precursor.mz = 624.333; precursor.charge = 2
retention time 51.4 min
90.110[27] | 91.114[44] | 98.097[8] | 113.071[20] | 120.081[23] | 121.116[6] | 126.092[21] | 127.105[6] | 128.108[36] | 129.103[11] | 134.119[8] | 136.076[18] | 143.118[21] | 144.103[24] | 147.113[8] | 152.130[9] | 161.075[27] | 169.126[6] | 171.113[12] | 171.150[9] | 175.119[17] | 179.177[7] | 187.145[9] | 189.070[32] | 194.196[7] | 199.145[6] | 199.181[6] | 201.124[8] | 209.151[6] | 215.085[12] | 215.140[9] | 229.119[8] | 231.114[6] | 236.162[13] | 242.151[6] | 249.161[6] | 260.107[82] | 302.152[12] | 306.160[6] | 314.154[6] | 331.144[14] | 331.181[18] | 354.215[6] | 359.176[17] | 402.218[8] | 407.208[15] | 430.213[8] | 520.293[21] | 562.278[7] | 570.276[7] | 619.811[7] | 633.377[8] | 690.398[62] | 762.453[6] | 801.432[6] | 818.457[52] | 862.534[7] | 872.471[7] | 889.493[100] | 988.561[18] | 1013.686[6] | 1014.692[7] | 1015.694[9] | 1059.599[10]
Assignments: 175.119 = y1 +R; 306.160 = y2 +M; 407.208 = y3 +T; 520.293 = y4 +L; 633.377 = y5 +I; 690.398 = y6 +G; 818.457 = y7 +Q; 889.493 = y8 +A; 988.561 = y9 +V; 1059.599 = y10 +A; 189.070 = b2 +GM; 260.107 = b3 +A; 359.176 = b4 +V; 430.213 = b5 +A; 801.432 = y7-NH3; 872.471 = y8-NH3; 161.075 = a2; 331.181 = a4; 402.218 = a5; 143.118 = int(AV-CO); 171.113 = int(AV); 187.145 = int(LT-CO); 215.140 = int(LT); 242.151 = int(AVA); 302.152 = int(MAV)
Best match: GMAVAQGILTMR, probability 0.99
Modified residues: none | Elemental formula: C52H94N16O15S2 | Matched intensity: 56% | Cleavages seen: 10 of 11

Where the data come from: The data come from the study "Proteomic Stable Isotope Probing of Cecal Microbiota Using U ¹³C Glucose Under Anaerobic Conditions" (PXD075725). Experimental condition: organism: mouse cecal microbiota; treatment: 100% U-13C glucose labelling; medium: deoxygenated M9 medium with 0.3 g/L sodium thioglycolate; setting: anaerobic incubation. The protease used was trypsin. Acquired on Orbitrap Fusion Lumos with HCD.